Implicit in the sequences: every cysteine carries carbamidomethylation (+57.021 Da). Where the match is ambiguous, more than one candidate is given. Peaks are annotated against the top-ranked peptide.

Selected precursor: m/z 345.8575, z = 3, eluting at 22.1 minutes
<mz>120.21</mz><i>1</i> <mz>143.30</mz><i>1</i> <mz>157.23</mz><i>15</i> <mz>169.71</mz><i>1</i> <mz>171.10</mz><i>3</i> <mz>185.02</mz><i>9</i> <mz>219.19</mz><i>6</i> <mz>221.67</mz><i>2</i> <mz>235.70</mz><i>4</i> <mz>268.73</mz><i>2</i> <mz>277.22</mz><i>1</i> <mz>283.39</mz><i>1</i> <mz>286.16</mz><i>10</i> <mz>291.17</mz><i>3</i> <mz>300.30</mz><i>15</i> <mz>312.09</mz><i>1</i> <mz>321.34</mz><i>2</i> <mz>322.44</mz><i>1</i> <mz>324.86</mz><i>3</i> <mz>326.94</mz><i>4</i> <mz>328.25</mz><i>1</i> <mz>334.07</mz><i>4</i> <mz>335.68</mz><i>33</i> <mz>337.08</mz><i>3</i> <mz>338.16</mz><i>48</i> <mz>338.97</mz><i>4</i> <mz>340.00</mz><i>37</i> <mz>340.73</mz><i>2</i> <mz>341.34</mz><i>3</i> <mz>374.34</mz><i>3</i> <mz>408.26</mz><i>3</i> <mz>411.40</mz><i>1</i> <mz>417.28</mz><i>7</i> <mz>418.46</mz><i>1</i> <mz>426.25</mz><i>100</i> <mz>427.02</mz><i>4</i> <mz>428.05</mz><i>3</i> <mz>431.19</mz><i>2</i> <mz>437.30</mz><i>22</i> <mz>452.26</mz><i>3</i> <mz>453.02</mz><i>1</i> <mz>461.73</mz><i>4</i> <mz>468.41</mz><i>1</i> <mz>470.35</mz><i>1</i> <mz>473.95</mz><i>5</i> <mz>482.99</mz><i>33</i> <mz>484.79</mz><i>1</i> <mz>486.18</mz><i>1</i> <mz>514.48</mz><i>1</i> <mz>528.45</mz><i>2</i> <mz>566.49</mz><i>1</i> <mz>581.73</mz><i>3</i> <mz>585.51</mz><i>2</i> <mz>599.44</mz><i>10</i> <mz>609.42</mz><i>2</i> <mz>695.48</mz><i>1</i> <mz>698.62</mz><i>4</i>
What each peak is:
m/z 338.16: y2
m/z 437.30: y3
m/z 219.19: y3++
m/z 426.25: y6++
m/z 482.99: y7++
m/z 185.02: b2
m/z 341.34: b3
m/z 235.70: b4++
m/z 599.44: b5
m/z 300.30: b5++
m/z 698.62: b6
m/z 157.23: a2 or y1-H2O
m/z 340.00: p-H2O+++
Putative peptide: ALREEVYR, high
Chemical formula: C45H74N14O14
Matched intensity: 69%
Cleavages seen: 6 of 7
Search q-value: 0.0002
Precursor neutral mass: 1034.551 Da
Order not fixed by the main ion series: Y7-R8

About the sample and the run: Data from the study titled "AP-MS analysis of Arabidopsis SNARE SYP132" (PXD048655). The specimen is from Arabidopsis thaliana. The sample: material: plasma membrane fraction, GFP-trap co-immunoprecipitate. Digestion enzyme: trypsin. These are CID spectra acquired on LTQ Orbitrap Elite. Fragments were measured at unit resolution, so match them within 0.5 m/z.